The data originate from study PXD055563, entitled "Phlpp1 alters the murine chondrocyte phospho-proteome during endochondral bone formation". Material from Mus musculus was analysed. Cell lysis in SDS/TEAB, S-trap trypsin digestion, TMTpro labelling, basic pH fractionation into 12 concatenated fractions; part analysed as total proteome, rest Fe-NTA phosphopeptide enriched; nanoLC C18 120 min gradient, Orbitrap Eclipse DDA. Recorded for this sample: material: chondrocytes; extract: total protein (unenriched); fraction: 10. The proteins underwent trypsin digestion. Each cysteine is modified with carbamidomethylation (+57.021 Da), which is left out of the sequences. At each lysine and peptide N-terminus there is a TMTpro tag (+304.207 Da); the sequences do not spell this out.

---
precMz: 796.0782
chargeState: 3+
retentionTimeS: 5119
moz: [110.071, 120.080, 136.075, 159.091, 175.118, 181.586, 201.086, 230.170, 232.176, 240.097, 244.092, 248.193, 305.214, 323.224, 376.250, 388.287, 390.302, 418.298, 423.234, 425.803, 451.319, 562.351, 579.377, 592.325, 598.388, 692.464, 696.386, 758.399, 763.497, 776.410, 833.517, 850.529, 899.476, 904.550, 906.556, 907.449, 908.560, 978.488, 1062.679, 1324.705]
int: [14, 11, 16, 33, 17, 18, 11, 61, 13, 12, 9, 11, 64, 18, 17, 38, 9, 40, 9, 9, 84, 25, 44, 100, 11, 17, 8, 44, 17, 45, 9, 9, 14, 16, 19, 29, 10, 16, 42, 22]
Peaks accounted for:
592.33 b3
451.32 y1
305.21 intact tag
776.41 b5
579.38 y2
758.40 b5-H2O
159.09 immonium W
907.45 b6
562.35 y2-NH3
692.46 y3
376.25 b1
763.50 y4
978.49 b7
201.09 internal AE
850.53 y5
244.09 internal QD
Peptide: ATDPSMAEQDWSAIQK
ID confidence: firm, 99%
Mass error: -0.2 ppm
Intensity explained: 56%
Bond coverage: 10 of 15
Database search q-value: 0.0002
Protein match: ADP-ribosylation factor-binding protein GGA2 (Gga2, Q6P5E6)
Protein positions: 36-51
Measured neutral mass: 2385.213 Da